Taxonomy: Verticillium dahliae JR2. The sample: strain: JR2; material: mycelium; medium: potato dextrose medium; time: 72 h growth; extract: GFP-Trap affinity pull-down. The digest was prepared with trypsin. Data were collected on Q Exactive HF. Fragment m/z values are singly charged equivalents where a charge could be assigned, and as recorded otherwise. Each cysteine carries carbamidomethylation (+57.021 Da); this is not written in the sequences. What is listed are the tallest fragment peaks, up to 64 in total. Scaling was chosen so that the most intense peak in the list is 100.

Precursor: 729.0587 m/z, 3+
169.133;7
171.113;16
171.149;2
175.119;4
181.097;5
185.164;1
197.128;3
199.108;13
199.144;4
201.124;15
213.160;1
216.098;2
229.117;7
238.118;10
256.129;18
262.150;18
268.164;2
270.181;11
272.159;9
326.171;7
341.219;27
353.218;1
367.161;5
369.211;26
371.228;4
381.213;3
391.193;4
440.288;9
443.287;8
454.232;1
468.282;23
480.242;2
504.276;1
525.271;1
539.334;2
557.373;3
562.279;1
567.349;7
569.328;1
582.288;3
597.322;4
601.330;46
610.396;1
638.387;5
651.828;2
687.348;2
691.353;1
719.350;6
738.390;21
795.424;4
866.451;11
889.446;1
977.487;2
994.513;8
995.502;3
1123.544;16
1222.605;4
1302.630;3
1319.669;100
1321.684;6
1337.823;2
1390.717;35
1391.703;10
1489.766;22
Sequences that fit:
#1 VEPTGLVVAPVEQQHPLESR [99%]
Monoisotopic mass: 2184.1539 Da
Error: +0.2 ppm
Matched intensity: 84%
Cleavages seen: 16 of 19
Precursor neutral mass: 2184.154 Da
Order not fixed by the main ion series: V1-E2, T4-L6
Annotated peaks:
169.133;7 = PV-CO internal
171.113;16 = GL internal
171.149;2 = VV-CO internal
175.119;4 = y1
181.097;5 = PT-H2O internal
185.164;1 = LV-CO internal
197.128;3 = PV internal
199.108;13 = PT internal
199.144;4 = VV internal
201.124;15 = a2
213.160;1 = LV internal
216.098;2 = n/a
229.117;7 = b2
238.118;10 = PTG-H2O internal
256.129;18 = PTG internal
262.150;18 = y2
268.164;2 = VAP internal
270.181;11 = GLV internal
272.159;9 = TGL internal
326.171;7 = b3
341.219;27 = n/a
353.218;1 = n/a
367.161;5 = n/a
369.211;26 = PTGL internal
371.228;4 = TGLV internal
381.213;3 = n/a
391.193;4 = y3
440.288;9 = n/a
443.287;8 = n/a
454.232;1 = PVEQ internal
468.282;23 = PTGLV internal
480.242;2 = n/a
504.276;1 = y4
525.271;1 = n/a
539.334;2 = n/a
557.373;3 = n/a
562.279;1 = y9(2+)
567.349;7 = PTGLVV internal
569.328;1 = a6
582.288;3 = PVEQQ internal
597.322;4 = b6
601.330;46 = y5
610.396;1 = n/a
638.387;5 = n/a
651.828;2 = y11-NH3(2+)
687.348;2 = y12-NH3(2+)
691.353;1 = n/a
719.350;6 = PVEQQH internal
738.390;21 = y6
795.424;4 = n/a
866.451;11 = y7
889.446;1 = n/a
977.487;2 = y8-NH3
994.513;8 = y8
995.502;3 = n/a
1123.544;16 = y9
1222.605;4 = y10
1302.630;3 = y11-NH3
1319.669;100 = y11
1321.684;6 = n/a
1337.823;2 = n/a
1390.717;35 = y12
1391.703;10 = n/a
1489.766;22 = y13